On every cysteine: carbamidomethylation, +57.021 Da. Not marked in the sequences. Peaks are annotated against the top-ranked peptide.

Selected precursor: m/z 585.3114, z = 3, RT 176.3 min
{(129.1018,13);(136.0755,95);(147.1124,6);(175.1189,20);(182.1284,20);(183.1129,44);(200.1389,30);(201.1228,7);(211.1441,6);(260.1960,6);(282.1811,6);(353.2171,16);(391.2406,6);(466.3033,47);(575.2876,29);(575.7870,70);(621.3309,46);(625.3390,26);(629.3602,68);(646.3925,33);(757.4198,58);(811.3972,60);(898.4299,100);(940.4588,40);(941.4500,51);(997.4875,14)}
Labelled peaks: y1 (147.1124) | y2 (260.1960) | y3 (391.2406) | y5 (625.3390) | y7 (811.3972) | y8 (898.4299) | y9 (997.4875) | b2 (211.1441) | b5 (466.3033) | b6 (629.3602) | b7 (757.4198) | y1-H2O (129.1018) | int(PLA) (282.1811) | int(PLAA) (353.2171) | Imm-Y (136.0755)
Call: LPLAAYQVSGEYAMIK
Probability correct: 99%
Chemical formula: C81H128N18O23S
Theoretical neutral mass: 1752.9120 Da
Bonds covered: 10 of 15
Species: Pseudomonas putida

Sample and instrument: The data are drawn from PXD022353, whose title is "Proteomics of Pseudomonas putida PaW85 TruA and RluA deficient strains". This one is from Pseudomonas putida KT2440. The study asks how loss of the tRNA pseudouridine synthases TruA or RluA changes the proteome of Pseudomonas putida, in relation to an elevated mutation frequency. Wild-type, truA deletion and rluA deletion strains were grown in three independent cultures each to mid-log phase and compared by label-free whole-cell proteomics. Sample conditions: strain: PaW85 (KT2440 isogenic); material: whole cells; genotype: truA deletion; medium: M9 glucose + casamino acids; time: mid-log phase. Proteolysis: trypsin. Spectra were acquired on LTQ Orbitrap XL.